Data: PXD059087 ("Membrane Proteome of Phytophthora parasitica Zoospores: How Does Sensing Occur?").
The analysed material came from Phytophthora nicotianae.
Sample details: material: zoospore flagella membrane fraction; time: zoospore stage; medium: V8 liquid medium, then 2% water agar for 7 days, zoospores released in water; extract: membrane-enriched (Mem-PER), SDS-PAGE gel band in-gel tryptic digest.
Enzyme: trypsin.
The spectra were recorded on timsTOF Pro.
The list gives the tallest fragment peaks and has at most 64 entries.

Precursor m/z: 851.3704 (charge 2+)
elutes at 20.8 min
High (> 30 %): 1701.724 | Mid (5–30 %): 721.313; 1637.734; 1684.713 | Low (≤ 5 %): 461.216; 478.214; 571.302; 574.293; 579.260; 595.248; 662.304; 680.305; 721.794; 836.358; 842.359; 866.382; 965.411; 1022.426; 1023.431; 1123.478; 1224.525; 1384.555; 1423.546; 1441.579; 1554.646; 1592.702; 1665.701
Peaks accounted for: 461.216 is y4, 574.293 is y5, 836.358 is y7, 965.411 is y8, 1022.426 is y9, 1123.478 is y10, 1224.525 is y11, 1384.555 is y12, 1441.579 is y13, 1554.646 is y14, 478.214 is b4, 579.260 is b5, 680.305 is b6, 866.382 is b8, 1423.546 is y13-H2O, 662.304 is b6-H2O, 842.359 is parent-H2O(2+), 1701.724 is parent
Peptide: FLGC(cam)TTGEDM(ox)LGNDR
Estimated probability: 99%
Not ruled out: none in contention
Mods: carbamidomethylation on C4 and oxidation on M10 | Calculated monoisotopic mass: 1700.7134 Da | Explained intensity: 81% | Bonds covered: 10 of 14 | Residues whose order the peaks leave open: D9-M10, G12-R15